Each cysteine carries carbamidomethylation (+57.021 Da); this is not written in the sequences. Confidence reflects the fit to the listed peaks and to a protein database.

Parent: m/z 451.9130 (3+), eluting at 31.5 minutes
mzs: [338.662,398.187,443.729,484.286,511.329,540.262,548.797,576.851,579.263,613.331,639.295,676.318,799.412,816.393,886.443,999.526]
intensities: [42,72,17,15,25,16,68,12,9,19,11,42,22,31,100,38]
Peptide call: LGSPLSWEHVTK [high, 99%]
PTMs: none | Elemental formula: C62H96N16O18 | Calculated mass: 1352.7089 Da | Precursor mass error: +6.1 ppm | Matched intensity: 52% | Bonds covered: 6 of 11
Annotation: 443.73 = y7++, 484.29 = y4, 548.80 = y9++, 613.33 = y5, 799.41 = y6, 886.44 = y7, 999.53 = y8

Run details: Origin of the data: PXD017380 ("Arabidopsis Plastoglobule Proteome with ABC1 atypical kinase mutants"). The sample comes from Arabidopsis thaliana. The study asks how loss of ABC1 atypical kinases changes the protein composition of chloroplast plastoglobules and thylakoids in Arabidopsis. Wild type and null mutants abc1k1, abc1k3 and abc1k6 were grown on soil, and plastoglobule and thylakoid proteins were separated on two gels (biological replicates). Each lane was cut into gel slices and analysed by label-free LC-MS/MS. Sample details: strain: Col-0; time: 2.5 weeks growth; medium: soil, 16 hour photoperiod. Digestion was done with trypsin. The peptides were measured on Q Exactive.